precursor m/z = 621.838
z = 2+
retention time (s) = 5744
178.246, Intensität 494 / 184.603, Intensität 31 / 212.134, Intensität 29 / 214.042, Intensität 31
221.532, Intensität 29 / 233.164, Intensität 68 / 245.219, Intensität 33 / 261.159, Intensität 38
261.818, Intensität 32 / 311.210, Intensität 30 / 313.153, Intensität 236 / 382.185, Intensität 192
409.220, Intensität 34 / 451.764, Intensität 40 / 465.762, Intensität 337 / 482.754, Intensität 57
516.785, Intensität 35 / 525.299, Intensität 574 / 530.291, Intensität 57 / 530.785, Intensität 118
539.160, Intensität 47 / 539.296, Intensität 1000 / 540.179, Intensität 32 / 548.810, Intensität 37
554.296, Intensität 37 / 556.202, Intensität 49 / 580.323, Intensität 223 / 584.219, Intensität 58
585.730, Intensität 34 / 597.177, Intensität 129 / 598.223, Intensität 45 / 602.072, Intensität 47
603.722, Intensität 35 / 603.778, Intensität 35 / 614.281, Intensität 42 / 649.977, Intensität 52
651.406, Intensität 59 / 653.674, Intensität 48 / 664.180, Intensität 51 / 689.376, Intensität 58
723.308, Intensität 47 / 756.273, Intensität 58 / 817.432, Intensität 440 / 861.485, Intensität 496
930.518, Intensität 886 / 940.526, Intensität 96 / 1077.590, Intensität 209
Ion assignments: 313.15 (y2) | 554.30 (y4) | 861.49 (y7) | 382.19 (b3) | 689.38 (b6) | 817.43 (b7) | 409.22 (b7++) | 930.52 (b8) | 465.76 (b8++) | 1077.59 (b9) | 539.30 (b9++) | 530.29 (b9-H2O++) | 530.79 (b9-NH3++) | 233.16 (internal-LF-CO) | 261.16 (internal-LF)
Peptide call: PFHPPLQLFF, 99%
Formula: C65H87N13O12; Protein match: Katanin-interacting protein (KATNIP, O60303); Residues: 546-555; Taxon: Homo sapiens; Measured neutral mass: 1241.661 Da; Order not shown by the fragments: P1-H3, P4-L6

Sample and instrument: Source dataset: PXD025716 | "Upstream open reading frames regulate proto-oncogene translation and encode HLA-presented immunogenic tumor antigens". Sample source (organism): Homo sapiens. Sample conditions: material: CD34-enriched hematopoietic progenitor cells from mobilized blood; clinical group: benign (no hematological malignancy); extract: HLA class I peptides (W6/32 immunoaffinity); method: nano-LC-MS/MS, Orbitrap Fusion Lumos, CID, positive. Prep note: protease digestion skipped. Fragmentation technique: CID.